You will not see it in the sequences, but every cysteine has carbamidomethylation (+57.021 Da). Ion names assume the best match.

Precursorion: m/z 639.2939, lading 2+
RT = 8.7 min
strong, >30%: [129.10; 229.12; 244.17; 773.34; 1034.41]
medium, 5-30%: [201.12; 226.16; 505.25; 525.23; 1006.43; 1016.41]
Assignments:
y_2	244.17
y_4	505.25
y_9++	525.23
b_2	229.12
b_7	773.34
b_9	1034.41
y_1-H2O	129.10
y_2-H2O	226.16
b_9-H2O	1016.41
a_2	201.12
a_9	1006.43
Putative IDs:
1. VEASDRDCTPK (confidence 0.90)
Mods: only the fixed ones
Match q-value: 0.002
Order not fixed by the main ion series: V1-E2, A3-D7, C8-T9, P10-K11

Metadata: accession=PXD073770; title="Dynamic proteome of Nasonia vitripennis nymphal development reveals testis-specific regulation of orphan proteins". Taxon: Nasonia vitripennis. Digestion protease: trypsin. The mass spectrometer used for acquisition was Q Exactive HF.